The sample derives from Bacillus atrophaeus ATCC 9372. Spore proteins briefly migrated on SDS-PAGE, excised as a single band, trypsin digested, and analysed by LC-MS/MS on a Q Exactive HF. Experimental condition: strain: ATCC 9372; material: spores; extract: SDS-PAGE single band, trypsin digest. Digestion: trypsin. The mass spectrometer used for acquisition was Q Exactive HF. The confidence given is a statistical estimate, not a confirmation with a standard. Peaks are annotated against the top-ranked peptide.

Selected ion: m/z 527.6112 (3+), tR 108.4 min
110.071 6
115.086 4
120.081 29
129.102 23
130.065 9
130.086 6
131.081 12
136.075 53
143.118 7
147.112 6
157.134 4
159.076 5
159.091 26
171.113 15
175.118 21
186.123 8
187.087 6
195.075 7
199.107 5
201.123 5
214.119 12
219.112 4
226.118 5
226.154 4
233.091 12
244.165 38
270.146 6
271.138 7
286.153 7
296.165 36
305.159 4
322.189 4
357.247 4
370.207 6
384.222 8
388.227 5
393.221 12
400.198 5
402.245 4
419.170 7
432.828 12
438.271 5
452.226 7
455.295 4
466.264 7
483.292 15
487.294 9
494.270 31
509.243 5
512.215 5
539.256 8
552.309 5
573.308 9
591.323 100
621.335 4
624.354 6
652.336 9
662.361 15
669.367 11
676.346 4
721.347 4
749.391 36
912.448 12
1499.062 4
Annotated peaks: {"y5": 591.323, "Imm-Y": 136.075, "y5 2+": 296.165, "y7": 749.391, "y4": 494.270, "Imm-F": 120.081, "Imm-W": 159.091, "y1": 175.118, "b2": 171.113, "y6": 662.361, "b5": 483.292, "y8": 912.448, "y3": 393.221, "internal SA-CO": 131.081, "internal VN": 214.119, "b6": 669.367, "b6-NH3": 652.336, "y5-H2O": 573.308, "b4": 384.222, "internal VN-CO": 186.123, "a2": 143.118, "internal GVN": 271.138, "b5-NH3": 466.264, "internal VW": 286.153, "internal APT": 270.146, "internal GVNV": 370.207, "internal SA": 159.076, "internal NVW": 400.198, "internal PT": 199.107, "a5": 455.295, "internal AF": 219.112, "y2-NH3": 305.159, "y2": 322.189}
Best hit: LGVNVWYSAPTAFR 99%
Precursor error: -1.9 ppm
Matched intensity: 70%
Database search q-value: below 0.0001
Residues the ladder does not order: L1-G2, V3-N4